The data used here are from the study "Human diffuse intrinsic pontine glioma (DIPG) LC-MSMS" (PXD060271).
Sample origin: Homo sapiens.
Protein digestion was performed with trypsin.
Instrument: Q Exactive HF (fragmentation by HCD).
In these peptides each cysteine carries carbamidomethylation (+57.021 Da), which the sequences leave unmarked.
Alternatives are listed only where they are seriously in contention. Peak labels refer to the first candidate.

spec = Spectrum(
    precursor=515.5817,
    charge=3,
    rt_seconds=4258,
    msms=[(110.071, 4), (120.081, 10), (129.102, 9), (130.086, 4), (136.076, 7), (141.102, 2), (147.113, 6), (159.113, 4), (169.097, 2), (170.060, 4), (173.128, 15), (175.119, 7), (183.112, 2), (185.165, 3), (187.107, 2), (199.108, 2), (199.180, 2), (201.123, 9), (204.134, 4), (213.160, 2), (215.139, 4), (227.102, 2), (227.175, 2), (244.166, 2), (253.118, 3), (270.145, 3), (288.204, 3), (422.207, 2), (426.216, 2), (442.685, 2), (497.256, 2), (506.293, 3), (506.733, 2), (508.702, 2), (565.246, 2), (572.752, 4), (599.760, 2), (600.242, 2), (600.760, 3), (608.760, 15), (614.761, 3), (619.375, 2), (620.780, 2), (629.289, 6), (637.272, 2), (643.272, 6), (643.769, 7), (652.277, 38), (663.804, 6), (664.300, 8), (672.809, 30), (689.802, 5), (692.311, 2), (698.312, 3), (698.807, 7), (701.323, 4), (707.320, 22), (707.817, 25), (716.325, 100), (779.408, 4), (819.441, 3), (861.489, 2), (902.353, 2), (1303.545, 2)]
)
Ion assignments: y1 +K = 147.11, y2 +G = 204.13, y9++ = 572.75, y10++ +L = 629.29, y11++ +S = 672.81, y12++ +S = 716.33, b2 +IS = 201.12, y1-H2O = 129.10, y1-NH3 = 130.09, y2-NH3 = 187.11, y7-H2O++ = 442.69, y10-NH3++ = 620.78, y11-H2O++ = 663.80, y11-NH3++ = 664.30, y12-H2O++ = 707.32, y12-NH3++ = 707.82, b2-H2O = 183.11, b3-H2O = 270.15, a2 = 173.13, internal LL-CO = 199.18, internal LL = 227.18, immonium F = 120.08
Sequences that fit:
1. ISSLLEEQFQQGK with a calcium ion in place of two protons (+37.947 Da) (unlocalised) - fairly confident, 90%
Protein: Small ribosomal subunit protein eS8 (RPS8, P62241)
Taxon: Homo sapiens